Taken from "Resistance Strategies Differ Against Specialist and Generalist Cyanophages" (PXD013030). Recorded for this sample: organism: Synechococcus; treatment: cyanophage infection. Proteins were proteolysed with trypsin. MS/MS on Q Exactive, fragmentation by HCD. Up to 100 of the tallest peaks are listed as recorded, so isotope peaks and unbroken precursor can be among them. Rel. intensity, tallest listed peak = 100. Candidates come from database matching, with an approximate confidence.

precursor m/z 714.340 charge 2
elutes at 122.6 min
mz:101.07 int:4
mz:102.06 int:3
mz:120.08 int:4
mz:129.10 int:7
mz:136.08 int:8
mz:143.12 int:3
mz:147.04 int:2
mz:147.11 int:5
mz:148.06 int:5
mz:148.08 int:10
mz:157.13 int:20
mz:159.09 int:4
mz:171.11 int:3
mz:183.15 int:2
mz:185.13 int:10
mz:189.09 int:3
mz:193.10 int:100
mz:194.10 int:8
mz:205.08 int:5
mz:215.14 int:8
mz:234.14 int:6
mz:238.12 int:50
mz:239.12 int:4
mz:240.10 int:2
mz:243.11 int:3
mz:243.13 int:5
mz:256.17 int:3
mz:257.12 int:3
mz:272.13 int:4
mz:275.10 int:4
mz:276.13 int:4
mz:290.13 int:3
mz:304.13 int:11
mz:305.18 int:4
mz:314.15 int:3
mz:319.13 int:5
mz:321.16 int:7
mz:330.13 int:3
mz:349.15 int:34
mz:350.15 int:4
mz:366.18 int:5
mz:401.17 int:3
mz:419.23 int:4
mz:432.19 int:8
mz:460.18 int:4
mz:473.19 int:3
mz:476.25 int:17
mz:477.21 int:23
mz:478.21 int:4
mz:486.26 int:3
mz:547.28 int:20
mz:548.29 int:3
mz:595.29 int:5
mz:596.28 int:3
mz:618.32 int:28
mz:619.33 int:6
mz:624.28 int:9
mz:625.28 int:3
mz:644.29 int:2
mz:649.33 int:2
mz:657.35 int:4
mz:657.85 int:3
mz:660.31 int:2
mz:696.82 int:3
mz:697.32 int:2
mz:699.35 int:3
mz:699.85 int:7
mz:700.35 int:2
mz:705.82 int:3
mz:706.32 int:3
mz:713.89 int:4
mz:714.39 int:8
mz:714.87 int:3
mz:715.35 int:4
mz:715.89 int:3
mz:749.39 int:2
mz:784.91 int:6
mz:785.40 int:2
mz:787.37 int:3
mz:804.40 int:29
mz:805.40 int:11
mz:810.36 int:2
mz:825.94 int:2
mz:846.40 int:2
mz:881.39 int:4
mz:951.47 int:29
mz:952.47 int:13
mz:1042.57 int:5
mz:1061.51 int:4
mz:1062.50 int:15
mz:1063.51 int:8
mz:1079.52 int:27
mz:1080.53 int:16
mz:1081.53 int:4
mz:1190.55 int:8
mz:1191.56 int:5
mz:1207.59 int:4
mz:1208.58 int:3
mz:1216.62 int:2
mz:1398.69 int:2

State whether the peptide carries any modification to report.
Affirmative: carbamidomethylation on the N-terminus.

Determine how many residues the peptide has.
Number of residues: 12.

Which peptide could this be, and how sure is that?
(cam)-YQQFWAAGNASK
ID confidence: fairly high

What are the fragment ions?
m/z 101.07: imm(Q)
m/z 120.08: imm(F)
m/z 129.10: y1-18
m/z 136.08: imm(Y)
m/z 147.11: y1
m/z 159.09: imm(W)
m/z 193.10: a1
m/z 194.10: a1 M+1
m/z 234.14: y2
m/z 243.11: internal AGN
m/z 257.12: internal QQ
m/z 276.13: internal QF
m/z 305.18: y3
m/z 314.15: internal AAGN
m/z 321.16: a2
m/z 349.15: b2
m/z 350.15: b2 M+1
m/z 419.23: y4
m/z 460.18: b3-17
m/z 476.25: y5
m/z 477.21: b3
m/z 478.21: b3 M+1
m/z 547.28: y6
m/z 548.29: y6 M+1
m/z 595.29: y11-18(2+)
m/z 596.28: a4
m/z 618.32: y7
m/z 619.33: y7 M+1
m/z 624.28: b4
m/z 625.28: b4 M+1
m/z 705.82: prec-17(2+)
m/z 706.32: prec-17(2+) M+1
m/z 787.37: y8-17
m/z 804.40: y8
m/z 805.40: y8 M+1
m/z 810.36: b5
m/z 881.39: b6
m/z 951.47: y9
m/z 952.47: y9 M+1
m/z 1061.51: y10-18
m/z 1062.50: y10-17
m/z 1063.51: y10-17 M+1
m/z 1079.52: y10
m/z 1080.53: y10 M+1
m/z 1081.53: y10 M+2
m/z 1190.55: y11-17
m/z 1191.56: y11-17 M+1
m/z 1207.59: y11

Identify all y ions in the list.
y1, y2, y3, y4, y5, y6, y7, y8, y9, y10 and y11.

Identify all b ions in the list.
b2, b3, b4, b5 and b6.